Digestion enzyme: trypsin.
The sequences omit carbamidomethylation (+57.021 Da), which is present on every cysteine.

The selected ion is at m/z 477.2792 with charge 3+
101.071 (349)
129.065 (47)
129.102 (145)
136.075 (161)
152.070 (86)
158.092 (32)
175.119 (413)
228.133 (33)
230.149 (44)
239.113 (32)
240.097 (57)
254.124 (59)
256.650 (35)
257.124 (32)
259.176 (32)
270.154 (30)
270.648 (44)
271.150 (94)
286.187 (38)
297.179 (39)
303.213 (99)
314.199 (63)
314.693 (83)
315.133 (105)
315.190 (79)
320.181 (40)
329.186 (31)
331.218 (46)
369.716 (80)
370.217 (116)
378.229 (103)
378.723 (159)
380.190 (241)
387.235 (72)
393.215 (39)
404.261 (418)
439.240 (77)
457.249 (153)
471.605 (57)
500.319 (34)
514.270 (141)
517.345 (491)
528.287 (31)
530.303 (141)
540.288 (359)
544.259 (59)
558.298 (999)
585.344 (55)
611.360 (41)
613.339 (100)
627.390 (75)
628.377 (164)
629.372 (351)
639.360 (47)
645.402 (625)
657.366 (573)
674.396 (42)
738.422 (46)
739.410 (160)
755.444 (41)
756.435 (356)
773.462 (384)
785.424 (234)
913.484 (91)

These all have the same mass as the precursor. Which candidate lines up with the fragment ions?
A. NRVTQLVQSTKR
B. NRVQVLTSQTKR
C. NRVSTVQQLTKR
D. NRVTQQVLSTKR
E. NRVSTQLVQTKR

Answer: C (NRVSTVQQLTKR).

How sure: 99%
Peak labels: y1 175.119, y2 303.213, y3 404.261, y4 517.345, y4++ 259.176, y5 645.402, y6 773.462, y6++ 387.235, b2 271.150, b3 370.217, b4 457.249, b5 558.298, b6 657.366, b6++ 329.186, b7 785.424, b7++ 393.215, b8 913.484, y1-NH3 158.092, y2-NH3 286.187, y4-NH3 500.319, y5-H2O 627.390, y5-NH3 628.377, y5-H2O++ 314.199, y5-NH3++ 314.693, y6-H2O 755.444, y6-NH3 756.435, y6-H2O++ 378.229, y6-NH3++ 378.723, b2-NH3 254.124, b4-H2O 439.240, b5-H2O 540.288, b5-H2O++ 270.648, b6-H2O 639.360, b6-H2O++ 320.181, a5 530.303, a6 629.372, precursor-NH3+++ 471.605, internal VQ 228.133, internal TK 230.149, internal QQ 257.124, Imm-Q 101.071